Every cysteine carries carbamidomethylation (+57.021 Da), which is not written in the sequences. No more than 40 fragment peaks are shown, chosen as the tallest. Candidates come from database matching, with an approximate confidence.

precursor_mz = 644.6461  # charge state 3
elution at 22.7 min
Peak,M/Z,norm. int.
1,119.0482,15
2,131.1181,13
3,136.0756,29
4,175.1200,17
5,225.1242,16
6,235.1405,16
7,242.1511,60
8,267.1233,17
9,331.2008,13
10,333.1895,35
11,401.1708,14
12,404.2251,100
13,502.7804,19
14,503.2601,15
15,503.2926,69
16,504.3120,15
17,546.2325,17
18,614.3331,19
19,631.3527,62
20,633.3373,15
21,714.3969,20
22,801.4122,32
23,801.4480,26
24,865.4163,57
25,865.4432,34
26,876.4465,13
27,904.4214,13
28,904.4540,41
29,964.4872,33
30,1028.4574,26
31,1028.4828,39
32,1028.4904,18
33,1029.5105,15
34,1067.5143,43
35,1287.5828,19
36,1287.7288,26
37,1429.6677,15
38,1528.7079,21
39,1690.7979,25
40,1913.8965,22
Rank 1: LQYVEDGVYSM[+15.9949]QVASAR
Probability: 99%
Molecular formula: C83H130N22O29S
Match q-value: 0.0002
Neutral mass: 1930.916 Da
Stretches of unproven order: L1-Q2, Y3-V8, S10-M11, S15-A16
Ion assignments:
m/z 136.0756: Y immonium
m/z 175.1200: y1
m/z 225.1242: b2-NH3
m/z 242.1511: b2
m/z 333.1895: y3
m/z 401.1708: internal VEDG
m/z 404.2251: y4
m/z 503.2926: y5
m/z 614.3331: y6-NH3
m/z 631.3527: y6
m/z 714.3969: y7-CH4SO
m/z 865.4163: y8
m/z 876.4465: a8
m/z 904.4540: b8
m/z 964.4872: y9-CH4SO
m/z 1028.4828: y9
m/z 1067.5143: b9
m/z 1528.7079: b13
m/z 1690.7979: y15

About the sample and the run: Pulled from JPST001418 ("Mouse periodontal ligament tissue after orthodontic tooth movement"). Material from Mus musculus was analysed. Conditions of this sample: strain: C57BL/6J; material: periodontal ligament, distal side (tension); treatment: orthodontic tooth movement (Ni-Ti coil spring, 25 gf); time: 14 days. The protein sample was treated with trypsin for digestion. The experiment used TripleTOF 5600 as its mass spectrometer.